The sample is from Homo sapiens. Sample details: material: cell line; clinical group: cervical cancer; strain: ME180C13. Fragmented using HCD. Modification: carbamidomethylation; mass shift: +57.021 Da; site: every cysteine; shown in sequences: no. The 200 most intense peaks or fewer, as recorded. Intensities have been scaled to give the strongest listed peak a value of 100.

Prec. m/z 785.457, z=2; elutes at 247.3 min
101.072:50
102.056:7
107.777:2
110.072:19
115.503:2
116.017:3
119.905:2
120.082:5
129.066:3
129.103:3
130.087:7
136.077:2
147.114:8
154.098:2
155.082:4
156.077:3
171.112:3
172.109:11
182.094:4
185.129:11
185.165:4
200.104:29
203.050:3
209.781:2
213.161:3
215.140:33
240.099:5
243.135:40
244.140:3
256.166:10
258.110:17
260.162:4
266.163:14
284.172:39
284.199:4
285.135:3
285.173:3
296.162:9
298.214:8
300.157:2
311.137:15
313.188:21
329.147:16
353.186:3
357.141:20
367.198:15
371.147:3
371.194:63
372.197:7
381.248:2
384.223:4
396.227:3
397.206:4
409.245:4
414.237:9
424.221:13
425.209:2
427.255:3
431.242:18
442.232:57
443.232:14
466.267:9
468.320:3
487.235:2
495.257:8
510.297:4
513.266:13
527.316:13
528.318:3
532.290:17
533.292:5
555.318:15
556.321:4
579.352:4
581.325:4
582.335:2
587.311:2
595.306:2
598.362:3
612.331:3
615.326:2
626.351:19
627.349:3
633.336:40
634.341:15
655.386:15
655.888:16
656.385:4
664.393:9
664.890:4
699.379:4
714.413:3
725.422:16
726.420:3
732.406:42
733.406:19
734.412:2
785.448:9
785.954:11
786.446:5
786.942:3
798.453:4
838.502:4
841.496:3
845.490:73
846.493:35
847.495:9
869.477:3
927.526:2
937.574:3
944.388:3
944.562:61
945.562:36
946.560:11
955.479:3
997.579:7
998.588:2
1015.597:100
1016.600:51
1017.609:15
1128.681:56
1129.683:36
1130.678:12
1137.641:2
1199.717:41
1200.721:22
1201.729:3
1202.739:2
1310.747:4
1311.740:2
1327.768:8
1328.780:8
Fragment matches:
101.072: Q immonium
102.056: E immonium
110.072: H immonium
120.082: F immonium
129.103: y1-H2O
130.087: y1-NH3
147.114: y1
171.112: internal-AV
172.109: internal-QA-CO
185.129: internal-AL
185.165: internal-VL-CO
200.104: internal-QA
213.161: internal-VL
215.140: a2
240.099: internal-EQ-H2O
243.135: b2
244.140: b2 iso1
256.166: internal-ALA
258.110: internal-EQ
266.163: y2-H2O
284.172: y2
284.199: internal-LAV
285.135: internal-FH
285.173: y2 iso1
311.137: internal-EQA-H2O
313.188: internal-QAL
329.147: internal-EQA
353.186: b3-H2O
371.194: b3
372.197: b3 iso1
384.223: internal-QALA
414.237: a4
424.221: b4-H2O
425.209: b4-NH3
431.242: y3
442.232: b4
443.232: b4 iso1
487.235: internal-TTFH
532.290: y4
533.292: y4 iso1
555.318: b5
556.321: b5 iso1
598.362: a6
615.326: y5-H2O
626.351: b6
627.349: b6 iso1
633.336: y5
634.341: y5 iso1
655.386: y12-H2O++
655.888: y12-H2O++ iso1
656.385: y12-H2O++ iso2
664.393: y12++
664.890: y12++ iso1
725.422: b7
726.420: b7 iso1
732.406: y6
733.406: y6 iso1
734.412: y6 iso2
838.502: b8
845.490: y7
846.493: y7 iso1
847.495: y7 iso2
927.526: y8-NH3
937.574: b9
944.562: y8
945.562: y8 iso1
946.560: y8 iso2
997.579: y9-H2O
998.588: y9-H2O iso1
1015.597: y9
1016.600: y9 iso1
1017.609: y9 iso2
1128.681: y10
1129.683: y10 iso1
1130.678: y10 iso2
1199.717: y11
1200.721: y11 iso1
1201.729: y11 iso2
1202.739: y11 iso3
1310.747: y12-NH3
1311.740: y12-NH3 iso1
1327.768: y12
1328.780: y12 iso1
Sequence: LEQALAVLVTTFHK (99%)
Mods: none | Cleavages seen: 12 of 13 | Protein match: Protein S100-A2 (S100A2, P29034) | Measured neutral mass: 1568.899 Da | Residues the ladder does not order: L1-E2